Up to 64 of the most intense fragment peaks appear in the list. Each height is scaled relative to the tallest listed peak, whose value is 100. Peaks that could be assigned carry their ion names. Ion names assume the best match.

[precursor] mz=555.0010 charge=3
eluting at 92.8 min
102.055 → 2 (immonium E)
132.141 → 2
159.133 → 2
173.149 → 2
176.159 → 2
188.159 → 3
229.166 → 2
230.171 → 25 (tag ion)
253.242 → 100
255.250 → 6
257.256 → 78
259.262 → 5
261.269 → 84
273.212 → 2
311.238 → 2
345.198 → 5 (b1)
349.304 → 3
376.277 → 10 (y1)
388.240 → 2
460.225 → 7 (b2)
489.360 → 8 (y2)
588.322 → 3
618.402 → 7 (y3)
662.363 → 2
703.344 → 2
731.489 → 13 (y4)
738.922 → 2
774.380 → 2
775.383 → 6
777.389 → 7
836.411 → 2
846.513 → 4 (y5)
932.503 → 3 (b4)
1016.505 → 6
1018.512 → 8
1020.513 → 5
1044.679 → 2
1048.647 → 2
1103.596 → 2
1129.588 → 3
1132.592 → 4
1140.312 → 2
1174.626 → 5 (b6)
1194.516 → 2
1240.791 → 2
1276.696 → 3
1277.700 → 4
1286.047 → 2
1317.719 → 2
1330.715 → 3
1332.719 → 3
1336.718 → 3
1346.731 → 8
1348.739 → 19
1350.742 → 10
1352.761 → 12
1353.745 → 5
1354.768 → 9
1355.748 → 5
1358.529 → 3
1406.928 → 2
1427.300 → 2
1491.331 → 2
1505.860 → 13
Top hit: [TMT6plex]-DDK[TMT6plex]DLEIK[TMT6plex] (fairly high, 90%)
PTMs: a TMT 6/10/11-plex tag on the N-terminus, a TMT 6/10/11-plex tag on K3 and a TMT 6/10/11-plex tag on K8
Elemental formula: C65[13C]12H130N13[15N]3O23
Neutral mass: 1661.981 Da

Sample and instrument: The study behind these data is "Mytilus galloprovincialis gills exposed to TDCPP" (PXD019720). Derived from Mytilus galloprovincialis. Experimental condition: run type: fraction series; material: gills; mixed conditions: control, solvent control (acetone) and TDCPP 10 µg/L at 7 and 28 days; extract: high pH reversed-phase peptide fraction; fraction: fraction 3. Digestion of the proteins employed trypsin. Mass spectrometer: LTQ Orbitrap Elite.